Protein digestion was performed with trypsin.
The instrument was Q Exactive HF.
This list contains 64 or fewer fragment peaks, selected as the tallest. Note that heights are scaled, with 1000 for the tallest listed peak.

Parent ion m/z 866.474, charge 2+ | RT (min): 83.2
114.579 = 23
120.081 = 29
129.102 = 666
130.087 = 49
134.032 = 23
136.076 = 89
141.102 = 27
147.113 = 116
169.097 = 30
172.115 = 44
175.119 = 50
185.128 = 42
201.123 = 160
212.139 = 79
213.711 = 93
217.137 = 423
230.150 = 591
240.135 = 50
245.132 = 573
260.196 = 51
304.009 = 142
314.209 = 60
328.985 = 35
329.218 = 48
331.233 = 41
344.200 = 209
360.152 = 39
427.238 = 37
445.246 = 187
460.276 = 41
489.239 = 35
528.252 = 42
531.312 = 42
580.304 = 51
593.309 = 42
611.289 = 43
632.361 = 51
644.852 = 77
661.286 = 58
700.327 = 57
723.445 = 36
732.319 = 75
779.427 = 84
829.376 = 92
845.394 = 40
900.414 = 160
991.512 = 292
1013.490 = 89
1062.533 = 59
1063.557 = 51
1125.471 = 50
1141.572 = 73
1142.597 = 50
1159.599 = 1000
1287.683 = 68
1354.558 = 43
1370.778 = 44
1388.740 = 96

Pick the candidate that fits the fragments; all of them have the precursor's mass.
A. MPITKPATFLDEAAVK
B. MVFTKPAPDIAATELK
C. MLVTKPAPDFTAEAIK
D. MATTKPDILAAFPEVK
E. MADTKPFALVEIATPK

Option: C; peptide: MLVTKPAPDFTAEAIK. The b and y ions that match come to 1 for A, 3 for B, 16 for C, 1 for D and 1 for E.

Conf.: 99%
Ions assigned:
* 120.081 = imm. F
* 129.102 = y(1)-H2O+
* 130.087 = y(1)-NH3+
* 141.102 = int(PA-CO)
* 147.113 = y(1)+
* 169.097 = int(PA)
* 185.128 = int(AI)
* 201.123 = int(VT)
* 212.139 = int(TK-H2O)
* 217.137 = a(2)+
* 230.150 = int(TK)
* 245.132 = b(2)+
* 260.196 = y(2)+
* 314.209 = y(3)-NH3+
* 329.218 = int(VTK)
* 331.233 = y(3)+
* 344.200 = b(3)+
* 360.152 = int(PDF)
* 427.238 = b(4)-H2O+
* 445.246 = b(4)+
* 460.276 = y(4)+
* 531.312 = y(5)+
* 580.304 = y(11)++
* 632.361 = y(6)+
* 661.286 = int(PDFTAE)
* 779.427 = y(7)+
* 991.512 = y(9)+
* 1062.533 = y(10)+
* 1141.572 = y(11)-H2O+
* 1159.599 = y(11)+
* 1287.683 = y(12)+
* 1388.740 = y(13)+